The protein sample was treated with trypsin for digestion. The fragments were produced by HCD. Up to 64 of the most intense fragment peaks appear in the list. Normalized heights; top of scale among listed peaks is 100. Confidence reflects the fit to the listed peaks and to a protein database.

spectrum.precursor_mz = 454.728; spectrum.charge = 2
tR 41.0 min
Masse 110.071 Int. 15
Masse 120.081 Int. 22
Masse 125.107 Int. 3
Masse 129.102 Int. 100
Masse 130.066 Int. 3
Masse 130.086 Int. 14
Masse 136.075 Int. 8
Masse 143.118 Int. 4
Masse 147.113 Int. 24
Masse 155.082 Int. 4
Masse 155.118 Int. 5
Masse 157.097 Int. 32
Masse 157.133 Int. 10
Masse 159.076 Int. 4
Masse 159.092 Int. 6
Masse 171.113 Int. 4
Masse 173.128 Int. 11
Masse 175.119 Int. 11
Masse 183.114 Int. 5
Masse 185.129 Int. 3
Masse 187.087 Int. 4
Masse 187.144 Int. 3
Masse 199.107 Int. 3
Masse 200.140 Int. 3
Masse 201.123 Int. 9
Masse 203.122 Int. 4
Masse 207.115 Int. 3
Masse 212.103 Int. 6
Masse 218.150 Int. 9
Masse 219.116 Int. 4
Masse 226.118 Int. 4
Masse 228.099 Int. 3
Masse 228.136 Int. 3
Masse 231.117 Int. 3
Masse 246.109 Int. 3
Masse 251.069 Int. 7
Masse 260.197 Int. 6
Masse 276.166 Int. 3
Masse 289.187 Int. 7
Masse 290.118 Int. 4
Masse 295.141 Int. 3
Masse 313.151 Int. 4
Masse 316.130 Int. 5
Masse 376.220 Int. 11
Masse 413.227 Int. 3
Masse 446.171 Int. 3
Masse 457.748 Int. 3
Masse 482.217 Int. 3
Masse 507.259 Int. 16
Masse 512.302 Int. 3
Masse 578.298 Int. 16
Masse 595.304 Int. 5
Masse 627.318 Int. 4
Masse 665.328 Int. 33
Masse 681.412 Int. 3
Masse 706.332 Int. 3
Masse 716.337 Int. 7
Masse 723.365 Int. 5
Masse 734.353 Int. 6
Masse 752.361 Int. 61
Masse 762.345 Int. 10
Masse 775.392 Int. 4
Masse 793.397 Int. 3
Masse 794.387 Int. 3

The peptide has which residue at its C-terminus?
Residue: lysine (K).

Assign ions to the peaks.
147.113 y1+, 218.150 y2+, 289.187 y3+, 376.220 y4+, 507.259 y5+, 578.298 y6+, 665.328 y7+, 752.361 y8+, 157.097 b1+, 762.345 b8+, 130.086 y1-NH3+, 200.140 y2-H2O+, 201.123 y2-NH3+, 734.353 y8-H2O+, 226.118 b2-H2O+, 313.151 b3-H2O+, 129.102 a1+, 159.076 int. SA, 228.099 int. SSA-H2O, 246.109 int. SSA, 290.118 int. SAM

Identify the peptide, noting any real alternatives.
(carb)-LSSAMSAAK, very likely